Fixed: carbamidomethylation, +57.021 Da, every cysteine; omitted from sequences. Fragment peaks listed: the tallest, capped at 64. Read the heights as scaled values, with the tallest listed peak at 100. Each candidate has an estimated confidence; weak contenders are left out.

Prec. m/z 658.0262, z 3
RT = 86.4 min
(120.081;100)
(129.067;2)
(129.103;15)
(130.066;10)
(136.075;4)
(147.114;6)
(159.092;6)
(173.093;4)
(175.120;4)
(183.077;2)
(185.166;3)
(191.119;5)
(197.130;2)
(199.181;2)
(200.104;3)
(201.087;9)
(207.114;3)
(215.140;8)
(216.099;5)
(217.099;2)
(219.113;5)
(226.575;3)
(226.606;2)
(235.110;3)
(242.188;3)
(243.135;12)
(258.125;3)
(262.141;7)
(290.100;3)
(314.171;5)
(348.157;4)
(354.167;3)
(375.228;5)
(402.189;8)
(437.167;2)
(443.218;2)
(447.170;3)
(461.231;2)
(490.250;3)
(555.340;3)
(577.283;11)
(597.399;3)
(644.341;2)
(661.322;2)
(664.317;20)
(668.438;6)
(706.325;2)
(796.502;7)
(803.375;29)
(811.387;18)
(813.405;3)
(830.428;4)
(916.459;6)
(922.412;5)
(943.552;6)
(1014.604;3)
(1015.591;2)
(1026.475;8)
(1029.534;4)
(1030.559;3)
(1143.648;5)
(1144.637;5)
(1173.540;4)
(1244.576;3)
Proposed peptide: WAMLAVTGIIIPECLER (90%)
Precursor error: +12.5 ppm
Matched intensity: 18%
Bonds covered: 8 of 16
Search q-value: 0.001
Observed mass: 1971.057 Da
Residues whose order the peaks leave open: W1-A2, M3-G8, C14-E16
Fragment matches:
175.120	y1
577.283	y4
706.325	y5
803.375	y6
402.189	y6^2
916.459	y7
1029.534	y8
258.125	b2
830.428	b8
159.092	W immonium

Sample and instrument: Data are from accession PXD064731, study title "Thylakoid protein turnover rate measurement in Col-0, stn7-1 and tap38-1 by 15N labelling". Sample origin: Arabidopsis thaliana. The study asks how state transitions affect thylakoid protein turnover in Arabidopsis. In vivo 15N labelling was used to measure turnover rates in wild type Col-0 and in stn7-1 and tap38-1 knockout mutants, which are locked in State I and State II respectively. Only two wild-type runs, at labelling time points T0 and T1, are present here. Sample conditions: strain: Col-0; genotype: wild type; treatment: 15N metabolic labelling. enzyme=trypsin. The measurements used Orbitrap Exploris 240 as the mass spectrometer and HCD for fragmentation.